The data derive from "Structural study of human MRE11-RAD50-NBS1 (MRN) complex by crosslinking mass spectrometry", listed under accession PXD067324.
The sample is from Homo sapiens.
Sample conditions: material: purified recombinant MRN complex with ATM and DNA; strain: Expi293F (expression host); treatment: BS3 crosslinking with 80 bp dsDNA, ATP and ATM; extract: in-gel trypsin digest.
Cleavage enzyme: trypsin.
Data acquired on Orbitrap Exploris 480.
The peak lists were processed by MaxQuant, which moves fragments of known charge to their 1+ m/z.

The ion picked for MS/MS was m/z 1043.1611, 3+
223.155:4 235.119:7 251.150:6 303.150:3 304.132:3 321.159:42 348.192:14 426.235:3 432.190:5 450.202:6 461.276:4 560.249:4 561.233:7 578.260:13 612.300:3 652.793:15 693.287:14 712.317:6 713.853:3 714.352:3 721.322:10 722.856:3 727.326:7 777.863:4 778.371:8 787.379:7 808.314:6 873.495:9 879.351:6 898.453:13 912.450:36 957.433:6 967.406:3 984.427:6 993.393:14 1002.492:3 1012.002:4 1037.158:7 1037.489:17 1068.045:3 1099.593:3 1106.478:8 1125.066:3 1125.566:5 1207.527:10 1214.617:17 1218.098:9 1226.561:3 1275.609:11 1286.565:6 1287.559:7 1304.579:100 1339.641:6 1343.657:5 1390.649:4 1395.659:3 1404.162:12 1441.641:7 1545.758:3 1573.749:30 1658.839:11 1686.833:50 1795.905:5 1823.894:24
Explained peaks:
m/z 321.159: y2 +C(+71.04)K
m/z 450.202: y3 +E
m/z 578.260: y4 +Q
m/z 693.287: y5 +D
m/z 808.314: y6 +D
m/z 879.351: y7 +A
m/z 993.393: y8 +N
m/z 1106.478: y9 +L
m/z 1207.527: y10 +T
m/z 1304.579: y11 +P
m/z 652.793: y11^2+
m/z 1441.641: y12 +H
m/z 721.322: y12^2+
m/z 777.863: y13^2+ +L
m/z 957.433: y16^2+ +ETE
m/z 1390.649: y23^2+
m/z 348.192: b3 +ALY
m/z 461.276: b4 +L
m/z 873.495: b7 +QQR
m/z 1099.593: b9 +PE
m/z 1214.617: b10 +D
m/z 1343.657: b11 +E
m/z 722.856: b12^2+ +T
m/z 1573.749: b13 +E
m/z 787.379: b13^2+
m/z 1686.833: b14 +L
m/z 1823.894: b15 +H
m/z 912.450: b15^2+
m/z 1068.045: b18^2+ +PTL
m/z 1125.066: b19^2+ +N
m/z 1218.098: b21^2+ +AD
m/z 1275.609: b22^2+ +D
m/z 1339.641: b23^2+ +Q
m/z 1404.162: b24^2+ +E
m/z 303.150: y2-H2O
m/z 304.132: y2-NH3
m/z 432.190: y3-H2O
m/z 560.249: y4-H2O
m/z 561.233: y4-NH3
m/z 1286.565: y11-H2O
m/z 1287.559: y11-NH3
m/z 712.317: y12-H2O^2+
m/z 713.853: b12-H2O^2+
m/z 778.371: b13-H2O^2+
m/z 1002.492: b17-H2O^2+
m/z 1395.659: b24-NH3^2+
m/z 1545.758: a13
m/z 1658.839: a14
m/z 1795.905: a15
m/z 1037.158: parent-H2O^3+
m/z 1037.489: parent-NH3^3+
m/z 223.155: int(LH-CO)
m/z 235.119: int(HP)
m/z 251.150: int(LH)
m/z 426.235: int(PTLN)
m/z 612.300: int(PTLNAD)
m/z 714.352: b12-H2O^2+ iso1
m/z 1125.566: b19^2+ iso1
Peptide candidates:
  ALYLQQRPEDETELHPTLNADDQEC(+71.04)K	moderate